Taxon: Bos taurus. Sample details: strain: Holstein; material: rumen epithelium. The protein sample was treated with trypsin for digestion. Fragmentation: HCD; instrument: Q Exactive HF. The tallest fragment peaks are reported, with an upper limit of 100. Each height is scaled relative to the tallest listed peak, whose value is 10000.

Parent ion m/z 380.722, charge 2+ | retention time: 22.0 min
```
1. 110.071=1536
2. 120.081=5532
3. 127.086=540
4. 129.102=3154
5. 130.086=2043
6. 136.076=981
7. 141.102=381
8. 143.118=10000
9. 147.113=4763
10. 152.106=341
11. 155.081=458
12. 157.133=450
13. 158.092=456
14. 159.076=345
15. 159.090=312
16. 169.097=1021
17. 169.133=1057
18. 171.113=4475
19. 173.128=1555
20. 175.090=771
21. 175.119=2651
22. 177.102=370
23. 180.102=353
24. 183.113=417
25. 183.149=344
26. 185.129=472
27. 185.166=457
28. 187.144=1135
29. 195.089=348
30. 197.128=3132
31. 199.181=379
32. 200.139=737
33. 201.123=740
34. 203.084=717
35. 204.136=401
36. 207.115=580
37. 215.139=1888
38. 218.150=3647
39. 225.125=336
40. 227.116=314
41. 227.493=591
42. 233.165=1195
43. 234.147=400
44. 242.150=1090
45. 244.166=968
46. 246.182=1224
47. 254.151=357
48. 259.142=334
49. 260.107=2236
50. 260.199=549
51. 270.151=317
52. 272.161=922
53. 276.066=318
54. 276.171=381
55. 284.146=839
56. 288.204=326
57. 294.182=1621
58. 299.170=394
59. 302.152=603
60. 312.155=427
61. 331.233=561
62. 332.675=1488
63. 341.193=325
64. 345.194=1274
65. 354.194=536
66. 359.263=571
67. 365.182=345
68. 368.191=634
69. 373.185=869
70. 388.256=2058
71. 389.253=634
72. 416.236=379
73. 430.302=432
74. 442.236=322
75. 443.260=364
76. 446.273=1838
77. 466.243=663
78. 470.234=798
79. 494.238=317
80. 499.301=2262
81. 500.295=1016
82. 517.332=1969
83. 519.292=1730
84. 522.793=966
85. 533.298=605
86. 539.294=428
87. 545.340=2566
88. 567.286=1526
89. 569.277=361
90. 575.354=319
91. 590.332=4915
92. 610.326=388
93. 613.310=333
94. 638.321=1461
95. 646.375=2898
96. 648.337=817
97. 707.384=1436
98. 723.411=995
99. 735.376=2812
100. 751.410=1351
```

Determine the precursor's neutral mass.
Subtract 1.00728 from the m/z and multiply the result by 2: 759.429 Da.

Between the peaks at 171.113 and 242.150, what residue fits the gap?
The spacing of 71.037 matches alanine (A), whose residue mass is 71.037.

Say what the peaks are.
| m/z | ion |
|---|---|
| 147.113 | y1 |
| 218.150 | y2 |
| 331.233 | y3 |
| 388.256 | y4 |
| 519.292 | y5 |
| 590.332 | y6 |
| 171.113 | b2 |
| 242.150 | b3 |
| 129.102 | y1-H2O |
| 130.086 | y1-NH3 |
| 200.139 | y2-H2O |
| 201.123 | y2-NH3 |
| 143.118 | a2 |
| 260.107 | internal-AMG |
| 302.152 | internal-MGI |

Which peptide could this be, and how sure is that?
GLAMGIAK
Confidence in the match: 99%

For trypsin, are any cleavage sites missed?
None.

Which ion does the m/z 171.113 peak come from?
The m/z 171.113 peak is b2, meaning the first 2 residues (GL), charge 1+.